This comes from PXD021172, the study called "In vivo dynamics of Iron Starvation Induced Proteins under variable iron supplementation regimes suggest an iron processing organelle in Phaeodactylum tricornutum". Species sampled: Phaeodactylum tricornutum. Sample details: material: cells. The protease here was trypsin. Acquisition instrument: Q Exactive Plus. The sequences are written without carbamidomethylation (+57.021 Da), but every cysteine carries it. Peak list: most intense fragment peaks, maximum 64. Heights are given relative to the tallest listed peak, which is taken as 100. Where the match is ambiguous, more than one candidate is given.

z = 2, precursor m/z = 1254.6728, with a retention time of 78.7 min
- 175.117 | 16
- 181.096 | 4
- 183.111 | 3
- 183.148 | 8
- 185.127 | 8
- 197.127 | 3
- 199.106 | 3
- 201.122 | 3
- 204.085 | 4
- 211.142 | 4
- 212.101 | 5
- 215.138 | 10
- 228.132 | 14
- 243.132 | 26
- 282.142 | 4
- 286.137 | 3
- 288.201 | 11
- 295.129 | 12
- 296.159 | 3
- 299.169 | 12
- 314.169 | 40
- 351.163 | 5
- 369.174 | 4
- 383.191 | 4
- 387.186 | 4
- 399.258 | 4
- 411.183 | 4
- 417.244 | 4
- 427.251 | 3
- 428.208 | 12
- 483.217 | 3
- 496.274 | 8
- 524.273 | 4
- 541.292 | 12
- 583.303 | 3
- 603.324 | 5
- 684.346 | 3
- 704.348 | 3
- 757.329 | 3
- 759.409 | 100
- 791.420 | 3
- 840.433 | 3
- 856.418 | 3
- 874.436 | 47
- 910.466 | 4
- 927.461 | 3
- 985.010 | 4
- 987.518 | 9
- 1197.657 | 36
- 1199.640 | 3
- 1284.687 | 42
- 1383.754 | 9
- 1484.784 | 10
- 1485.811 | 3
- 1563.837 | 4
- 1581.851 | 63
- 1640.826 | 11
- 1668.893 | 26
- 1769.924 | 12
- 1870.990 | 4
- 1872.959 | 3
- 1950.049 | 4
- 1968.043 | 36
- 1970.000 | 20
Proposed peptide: LEALNPTTSPTVSPLLN(deam)GVWELR - very high, 99%
Modifications: deamidation on N17
Calculated monoisotopic mass: 2507.3272 Da
Intensity explained: 86%
Cleavages seen: 19 of 22
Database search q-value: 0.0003
Order not fixed by the main ion series: L1-E2, P14-L15, G18-V19
Fragment matches: 759.41 is y6, 1581.85 is y14, 874.44 is y7, 1284.69 is y11, 314.17 is b3, 1968.04 is y18, 1197.66 is y10, 1668.89 is y15, 243.13 is b2, 175.12 is y1, 228.13 is internal-LN, 1769.92 is y16, 299.17 is internal-ALN, 428.21 is internal-EALN, 541.29 is b5, 288.20 is y2, 215.14 is a2, 1484.78 is y13, 1383.75 is y12, 987.52 is y8, 185.13 is internal-AL, 496.27 is internal-PLLN(deam)G, 183.15 is internal-PL-CO, 212.10 is internal-NP, 603.32 is y4, 1950.05 is y18-H2O, 399.26 is a4, 181.10 is internal-PT-H2O, 1563.84 is y14-H2O, 211.14 is internal-PL, 524.27 is b5-NH3, 387.19 is internal-PTTS, 1870.99 is y17, 417.24 is y3, 201.12 is internal-TV, 791.42 is y14²⁺, 927.46 is b9, 856.42 is y7-H2O, 199.11 is internal-PT, 286.14 is internal-TSP, 296.16 is b3-H2O, 183.11 is internal-TV-H2O, 427.25 is b4, 840.43 is b8